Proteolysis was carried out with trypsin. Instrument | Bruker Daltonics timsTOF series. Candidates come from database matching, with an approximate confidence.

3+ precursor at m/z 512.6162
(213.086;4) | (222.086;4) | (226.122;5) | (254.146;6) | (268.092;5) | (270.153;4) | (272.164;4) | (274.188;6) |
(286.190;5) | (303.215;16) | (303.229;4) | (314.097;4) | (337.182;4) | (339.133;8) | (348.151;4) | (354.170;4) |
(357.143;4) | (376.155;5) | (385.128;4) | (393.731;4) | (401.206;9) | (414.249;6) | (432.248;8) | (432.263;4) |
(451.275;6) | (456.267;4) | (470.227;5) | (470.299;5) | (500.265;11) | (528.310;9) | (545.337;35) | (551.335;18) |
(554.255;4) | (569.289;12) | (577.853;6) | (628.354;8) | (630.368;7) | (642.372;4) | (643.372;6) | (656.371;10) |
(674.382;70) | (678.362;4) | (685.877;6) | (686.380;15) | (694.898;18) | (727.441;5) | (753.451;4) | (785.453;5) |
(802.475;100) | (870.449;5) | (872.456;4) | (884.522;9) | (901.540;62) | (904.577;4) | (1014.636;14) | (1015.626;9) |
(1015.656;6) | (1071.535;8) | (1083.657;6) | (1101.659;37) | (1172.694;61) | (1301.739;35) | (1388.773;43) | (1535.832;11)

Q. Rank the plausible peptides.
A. FSEASLVKELEKR (0.99)

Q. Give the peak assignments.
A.
y2	303.215
y3	432.263
y4	545.337
y5	674.382
y6	802.475
y7	901.540
y7++	451.275
y8	1014.636
y9	1101.659
y9++	551.335
y10	1172.694
y11	1301.739
y12	1388.773
y12++	694.898
y2-NH3	286.190
y3-H2O	414.249
y4-NH3	528.310
y5-H2O	656.371
y6-NH3	785.453
y7-NH3	884.522
y9-H2O	1083.657
y10-H2O++	577.853
y11-H2O++	642.372
y12-H2O++	685.877
y12-NH3++	686.380
precursor	1535.832
int. EASL	401.206
int. LVKE	470.299